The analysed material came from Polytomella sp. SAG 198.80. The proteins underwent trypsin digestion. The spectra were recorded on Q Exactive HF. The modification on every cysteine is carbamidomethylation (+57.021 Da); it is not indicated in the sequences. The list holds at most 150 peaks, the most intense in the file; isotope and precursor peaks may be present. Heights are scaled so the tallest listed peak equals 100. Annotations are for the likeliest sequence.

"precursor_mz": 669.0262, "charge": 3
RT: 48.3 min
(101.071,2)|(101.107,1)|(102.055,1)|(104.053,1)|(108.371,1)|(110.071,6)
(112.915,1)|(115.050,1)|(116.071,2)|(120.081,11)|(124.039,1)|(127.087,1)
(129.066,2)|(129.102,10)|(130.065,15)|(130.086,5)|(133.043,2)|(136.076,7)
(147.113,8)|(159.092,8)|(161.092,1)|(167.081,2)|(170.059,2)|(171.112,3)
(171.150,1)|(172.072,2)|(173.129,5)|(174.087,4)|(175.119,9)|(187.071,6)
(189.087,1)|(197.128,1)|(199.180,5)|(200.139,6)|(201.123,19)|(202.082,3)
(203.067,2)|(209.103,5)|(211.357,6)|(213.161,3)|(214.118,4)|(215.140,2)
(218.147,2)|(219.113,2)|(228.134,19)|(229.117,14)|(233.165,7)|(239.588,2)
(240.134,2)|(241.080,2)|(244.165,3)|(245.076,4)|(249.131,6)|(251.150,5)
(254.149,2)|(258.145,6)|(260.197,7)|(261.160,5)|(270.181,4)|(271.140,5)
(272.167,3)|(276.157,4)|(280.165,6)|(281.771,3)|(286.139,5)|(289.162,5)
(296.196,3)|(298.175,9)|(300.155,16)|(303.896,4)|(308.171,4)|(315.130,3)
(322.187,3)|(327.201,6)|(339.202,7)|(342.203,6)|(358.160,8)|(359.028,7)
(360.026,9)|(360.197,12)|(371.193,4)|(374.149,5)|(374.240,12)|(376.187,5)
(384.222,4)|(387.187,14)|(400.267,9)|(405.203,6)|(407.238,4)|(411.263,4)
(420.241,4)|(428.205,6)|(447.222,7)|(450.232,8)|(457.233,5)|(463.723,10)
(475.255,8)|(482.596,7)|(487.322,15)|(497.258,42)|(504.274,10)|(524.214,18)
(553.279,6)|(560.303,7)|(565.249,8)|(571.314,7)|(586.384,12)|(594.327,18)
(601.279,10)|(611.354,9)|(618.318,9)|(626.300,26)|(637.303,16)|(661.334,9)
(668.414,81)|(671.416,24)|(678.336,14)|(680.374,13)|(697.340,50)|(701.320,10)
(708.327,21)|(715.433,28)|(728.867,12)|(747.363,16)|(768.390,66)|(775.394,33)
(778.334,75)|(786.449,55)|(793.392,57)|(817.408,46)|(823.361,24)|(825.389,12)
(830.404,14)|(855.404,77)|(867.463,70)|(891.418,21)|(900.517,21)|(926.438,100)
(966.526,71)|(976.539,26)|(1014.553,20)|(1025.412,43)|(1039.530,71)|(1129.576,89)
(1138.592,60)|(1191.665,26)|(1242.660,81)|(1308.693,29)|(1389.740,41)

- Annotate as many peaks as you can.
  175.12 [y1 +R]; 289.16 [y3 +GG]; 360.20 [y4 +A]; 497.26 [y5 +H]; 249.13 [y5++]; 626.30 [y6 +E]; 697.34 [y7 +A]; 855.40 [y9 +SA]; 428.21 [y9++]; 926.44 [y10 +A]; 463.72 [y10++]; 1039.53 [y11 +L]; 1138.59 [y12 +V]; 1308.69 [y14 +AV]; 229.12 [b2 +DL]; 300.16 [b3 +A]; 447.22 [b4 +F]; 560.30 [b5 +L]; 768.39 [b7 +HA]; 867.46 [b8 +V]; 966.53 [b9 +V]; 201.12 [a2]; 270.18 [internal-AVV]; 308.17 [internal-HAV]; 322.19 [internal-LHA]; 407.24 [internal-HAVV]; 102.06 [immonium E]; 110.07 [immonium H]; 120.08 [immonium F]

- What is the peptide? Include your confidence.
  DLAFLHAVVLASAAEHAGGR, almost certain, 99%

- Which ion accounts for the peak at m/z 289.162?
  The annotation at m/z 289.162 is y3, which stands for the last 3 residues (GGR), charge 1+.

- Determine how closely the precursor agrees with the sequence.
  The deviation from the calculated m/z of 669.0253 is +1.3 ppm.